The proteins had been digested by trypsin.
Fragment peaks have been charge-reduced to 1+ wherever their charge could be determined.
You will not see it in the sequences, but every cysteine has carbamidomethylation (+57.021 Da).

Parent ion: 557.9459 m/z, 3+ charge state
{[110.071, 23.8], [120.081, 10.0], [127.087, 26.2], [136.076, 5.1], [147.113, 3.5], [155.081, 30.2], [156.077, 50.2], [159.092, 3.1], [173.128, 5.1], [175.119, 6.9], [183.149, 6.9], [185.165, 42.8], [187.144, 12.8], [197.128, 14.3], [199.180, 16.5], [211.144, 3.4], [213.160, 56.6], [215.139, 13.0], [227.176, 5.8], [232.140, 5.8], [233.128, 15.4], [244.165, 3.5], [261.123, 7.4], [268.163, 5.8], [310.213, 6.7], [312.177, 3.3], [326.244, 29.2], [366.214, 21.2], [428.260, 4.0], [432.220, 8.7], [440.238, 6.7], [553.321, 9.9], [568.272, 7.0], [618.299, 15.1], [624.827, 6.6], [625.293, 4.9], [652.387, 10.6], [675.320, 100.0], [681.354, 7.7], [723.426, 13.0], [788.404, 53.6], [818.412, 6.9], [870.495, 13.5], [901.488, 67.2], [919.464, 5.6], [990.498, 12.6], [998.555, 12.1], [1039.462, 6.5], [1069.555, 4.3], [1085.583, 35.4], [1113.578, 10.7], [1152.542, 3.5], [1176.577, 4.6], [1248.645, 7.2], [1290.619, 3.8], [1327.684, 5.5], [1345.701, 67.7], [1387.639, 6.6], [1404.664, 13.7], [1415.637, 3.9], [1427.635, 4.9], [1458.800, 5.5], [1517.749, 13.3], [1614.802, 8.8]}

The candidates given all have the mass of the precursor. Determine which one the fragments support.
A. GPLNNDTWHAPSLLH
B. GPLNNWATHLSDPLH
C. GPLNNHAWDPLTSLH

GPLNNWATHLSDPLH, choice B. b and y ions with a match: 8 for A, 14 for B and 8 for C.

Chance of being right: 99%
What each peak is:
mz,ion
110.071,immonium H
127.087,a_2
155.081,b_2
156.077,y_1
159.092,immonium W
268.163,b_3
366.214,y_3
568.272,y_5
681.354,y_6
818.412,y_7
919.464,y_8
990.498,y_9
1176.577,y_10
1290.619,y_11
1387.639,y_12-NH3
1404.664,y_12
1517.749,y_13
1614.802,y_14